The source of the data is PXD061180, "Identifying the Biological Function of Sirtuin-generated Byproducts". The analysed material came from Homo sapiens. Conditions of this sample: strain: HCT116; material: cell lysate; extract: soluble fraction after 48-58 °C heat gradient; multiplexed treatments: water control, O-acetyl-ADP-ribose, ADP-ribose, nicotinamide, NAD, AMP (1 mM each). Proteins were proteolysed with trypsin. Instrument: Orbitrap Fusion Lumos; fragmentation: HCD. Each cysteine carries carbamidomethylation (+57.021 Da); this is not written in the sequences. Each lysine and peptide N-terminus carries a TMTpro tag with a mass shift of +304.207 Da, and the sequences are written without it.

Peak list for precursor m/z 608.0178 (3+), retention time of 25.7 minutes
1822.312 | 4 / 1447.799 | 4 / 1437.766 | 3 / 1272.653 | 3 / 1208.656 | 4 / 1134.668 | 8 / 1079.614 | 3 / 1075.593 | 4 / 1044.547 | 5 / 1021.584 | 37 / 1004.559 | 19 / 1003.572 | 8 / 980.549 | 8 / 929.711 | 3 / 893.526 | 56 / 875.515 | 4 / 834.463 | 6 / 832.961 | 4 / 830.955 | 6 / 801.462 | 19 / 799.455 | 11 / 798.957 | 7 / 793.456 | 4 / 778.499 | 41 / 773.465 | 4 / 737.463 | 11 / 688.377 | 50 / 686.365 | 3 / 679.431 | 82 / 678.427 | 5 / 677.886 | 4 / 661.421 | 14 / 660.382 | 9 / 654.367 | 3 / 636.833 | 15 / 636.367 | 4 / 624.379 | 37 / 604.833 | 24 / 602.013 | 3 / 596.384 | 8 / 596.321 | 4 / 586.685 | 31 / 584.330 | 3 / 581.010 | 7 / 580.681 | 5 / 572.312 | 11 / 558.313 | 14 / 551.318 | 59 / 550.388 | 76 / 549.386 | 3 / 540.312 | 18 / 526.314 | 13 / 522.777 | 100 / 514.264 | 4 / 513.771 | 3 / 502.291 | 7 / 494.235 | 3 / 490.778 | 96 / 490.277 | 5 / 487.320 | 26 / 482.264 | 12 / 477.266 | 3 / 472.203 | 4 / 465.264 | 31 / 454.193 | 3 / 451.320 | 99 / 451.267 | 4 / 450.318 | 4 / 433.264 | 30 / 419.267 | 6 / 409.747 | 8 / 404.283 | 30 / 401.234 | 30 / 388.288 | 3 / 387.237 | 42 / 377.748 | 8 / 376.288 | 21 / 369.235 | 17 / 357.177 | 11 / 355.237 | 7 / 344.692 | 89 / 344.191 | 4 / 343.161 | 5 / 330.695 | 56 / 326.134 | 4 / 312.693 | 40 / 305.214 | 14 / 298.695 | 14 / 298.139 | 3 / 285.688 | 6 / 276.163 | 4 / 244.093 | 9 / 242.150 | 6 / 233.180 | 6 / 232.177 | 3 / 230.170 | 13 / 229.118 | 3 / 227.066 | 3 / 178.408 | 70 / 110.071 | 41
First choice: VM(ox)HLQDVEVK
Estimated probability: 99%
Alternatives: n/a
PTMs: oxidation on M2; Precursor mass error: +0.0 ppm; Explained intensity: 65%; Backbone bonds with an ion: 9 of 9; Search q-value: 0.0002; Protein match: E3 ubiquitin-protein ligase TRIM4 (TRIM4, Q9C037); Protein positions: 174-183; Organism: Homo sapiens; Residues whose order the peaks leave open: none
Identified fragments: 451.32 y1, 550.39 y2, 679.43 y3, 778.50 y4, 893.53 y5, 1021.58 y6, 1134.67 y7, 636.37 y8(2+), 404.28 b1, 551.32 b2, 688.38 b3, 344.69 b3(2+), 801.46 b4, 401.23 b4(2+), 465.26 b5(2+), 1044.55 b6, 522.78 b6(2+), 572.31 b7(2+), 1272.65 b8, 636.83 b8(2+), 686.37 b9(2+), 661.42 y3-H2O, 875.52 y5-H2O, 1003.57 y6-H2O, 1004.56 y6-NH3, 502.29 y6-H2O(2+), 487.32 b2-CH4SO, 624.38 b3-CH4SO, 737.46 b4-CH4SO, 980.55 b6-CH4SO, 513.77 b6-H2O(2+), 514.26 b6-NH3(2+), 1079.61 b7-CH4SO, 1208.66 b8-CH4SO, 376.29 a1, 660.38 a3, 773.47 a4, 586.69 p-CH4SO(3+), 602.01 p-H2O(3+), 229.12 internal-VE, 242.15 internal-LQ, 244.09 internal-QD, 343.16 internal-QDV, 357.18 internal-LQD, 472.20 internal-QDVE, 494.24 internal-HLQD, 110.07 H immonium, 305.21 cleaved tag